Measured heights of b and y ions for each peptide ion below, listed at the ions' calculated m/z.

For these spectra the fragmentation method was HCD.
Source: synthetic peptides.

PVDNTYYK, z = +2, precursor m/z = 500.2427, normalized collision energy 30
  m/z 147.113 I 3100 = y1
  m/z 197.128 I 2600 = b2
  m/z 310.176 I 2400 = y2
  m/z 312.155 I 700 = b3
  m/z 426.198 I 600 = b4
  m/z 473.239 I 1300 = y3
  m/z 527.246 I 1100 = b5
  m/z 574.287 I 400 = y4
  m/z 688.330 I 1500 = y5
  m/z 690.309 I 600 = b6
  m/z 803.357 I 9999 = y6
  m/z 902.425 I 6201 = y7

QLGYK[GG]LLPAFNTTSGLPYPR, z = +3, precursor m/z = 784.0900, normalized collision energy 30
  m/z 175.119 I 800 = y1
  m/z 242.150 I 1400 = b2
  m/z 272.172 I 1800 = y2
  m/z 299.171 I 700 = b3
  m/z 435.235 I 600 = y3
  m/z 462.235 I 600 = b4
  m/z 532.288 I 9999 = y4
  m/z 645.372 I 1100 = y5
  m/z 702.393 I 5800 = y6
  m/z 704.373 I 700 = b5
  m/z 710.865 I 3000 = y13 2+
  m/z 789.425 I 9999 = y7
  m/z 817.457 I 1100 = b6
  m/z 890.473 I 7797 = y8
  m/z 930.541 I 2600 = b7
  m/z 991.521 I 4699 = y9
  m/z 1098.631 I 1000 = b9
  m/z 1105.564 I 3501 = y10
  m/z 1252.632 I 1300 = y11
  m/z 1323.669 I 700 = y12
  m/z 1420.722 I 1899 = y13

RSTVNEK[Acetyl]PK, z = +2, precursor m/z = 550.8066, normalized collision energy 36
  m/z 147.113 I 3000 = y1
  m/z 244.166 I 9999 = y2
  m/z 272.160 I 100 = y4 2+
  m/z 345.188 I 200 = b3
  m/z 414.271 I 1100 = y3
  m/z 444.257 I 500 = b4
  m/z 543.314 I 100 = y4
  m/z 558.299 I 1100 = b5
  m/z 687.342 I 7402 = b6
  m/z 857.448 I 7797 = b7
  m/z 944.505 I 400 = y8

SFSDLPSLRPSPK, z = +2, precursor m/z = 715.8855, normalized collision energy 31
  m/z 235.108 I 1999 = b2
  m/z 244.166 I 500 = y2
  m/z 322.140 I 400 = b3
  m/z 428.250 I 300 = y4
  m/z 437.167 I 2300 = b4
  m/z 441.264 I 1200 = y8 2+
  m/z 497.806 I 1400 = y9 2+
  m/z 550.251 I 600 = b5
  m/z 555.319 I 200 = y10 2+
  m/z 584.352 I 400 = y5
  m/z 598.835 I 1100 = y11 2+
  m/z 672.370 I 300 = y12 2+
  m/z 697.436 I 200 = y6
  m/z 784.468 I 700 = y7
  m/z 881.520 I 9999 = y8
  m/z 994.604 I 1100 = y9
  m/z 1003.521 I 300 = b9
  m/z 1109.631 I 600 = y10
  m/z 1187.605 I 300 = b11
  m/z 1196.663 I 1500 = y11

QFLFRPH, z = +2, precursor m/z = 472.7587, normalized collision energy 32
  m/z 156.077 I 3899 = y1
  m/z 253.130 I 3200 = y2
  m/z 276.134 I 1400 = b2
  m/z 278.653 I 1200 = y4 2+
  m/z 335.195 I 2300 = y5 2+
  m/z 389.218 I 600 = b3
  m/z 395.224 I 4499 = b6 2+
  m/z 408.729 I 500 = y6 2+
  m/z 409.231 I 3100 = y3
  m/z 556.299 I 9198 = y4
  m/z 669.383 I 9999 = y5
  m/z 789.441 I 300 = b6
  m/z 816.452 I 1800 = y6

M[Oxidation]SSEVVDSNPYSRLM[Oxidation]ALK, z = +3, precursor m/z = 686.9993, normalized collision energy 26
  m/z 147.113 I 1224 = y1
  m/z 235.075 I 4284 = b2
  m/z 260.197 I 204 = y2
  m/z 322.107 I 816 = b3
  m/z 451.149 I 816 = b4
  m/z 547.805 I 408 = y9 2+
  m/z 550.218 I 1428 = b5
  m/z 648.342 I 2448 = y11 2+
  m/z 649.286 I 204 = b6
  m/z 705.856 I 4082 = y12 2+
  m/z 755.390 I 9999 = y13 2+
  m/z 804.924 I 6122 = y14 2+
  m/z 869.446 I 5507 = y15 2+
  m/z 912.962 I 6327 = y16 2+
  m/z 956.478 I 3061 = y17 2+